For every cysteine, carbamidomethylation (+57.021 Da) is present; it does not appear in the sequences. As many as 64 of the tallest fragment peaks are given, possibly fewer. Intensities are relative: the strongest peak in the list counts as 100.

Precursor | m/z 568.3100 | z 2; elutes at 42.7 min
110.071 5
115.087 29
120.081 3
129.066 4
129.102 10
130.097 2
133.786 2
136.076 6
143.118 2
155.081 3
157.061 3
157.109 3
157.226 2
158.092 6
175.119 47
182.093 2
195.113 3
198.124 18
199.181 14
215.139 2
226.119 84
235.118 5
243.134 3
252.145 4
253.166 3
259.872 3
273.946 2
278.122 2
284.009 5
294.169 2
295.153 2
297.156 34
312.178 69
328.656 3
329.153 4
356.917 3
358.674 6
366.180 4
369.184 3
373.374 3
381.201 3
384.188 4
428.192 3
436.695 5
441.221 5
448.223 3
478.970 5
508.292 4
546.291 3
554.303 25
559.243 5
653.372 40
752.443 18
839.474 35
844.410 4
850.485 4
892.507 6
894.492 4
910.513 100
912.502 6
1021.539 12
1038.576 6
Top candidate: PQASVVLEHR
Match probability: 90%
Elemental formula: C49H82N16O15 | Mass error: -8.0 ppm | Backbone bonds with an ion: 9 of 9 | Source protein: Break repair meiotic recombinase recruitment factor 1 (BRME1, Q0VDD7) | Protein positions: 477-486 | Species: Homo sapiens | Neutral mass: 1134.605 Da
Identified fragments:
110.071	imm H
157.109	y1-H2O
158.092	y1-NH3
175.119	y1
198.124	a2
215.139	internal LE-CO
226.119	b2
243.134	internal LE
294.169	y2-H2O
295.153	y2-NH3
297.156	b3
312.178	y2
366.180	b4-H2O
384.188	b4
441.221	y3
554.303	y4
653.372	y5
752.443	y6
839.474	y7
892.507	y8-H2O
910.513	y8
1021.539	y9-NH3
1038.576	y9

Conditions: Origin (species): Homo sapiens. The experiment used HCD for fragmentation.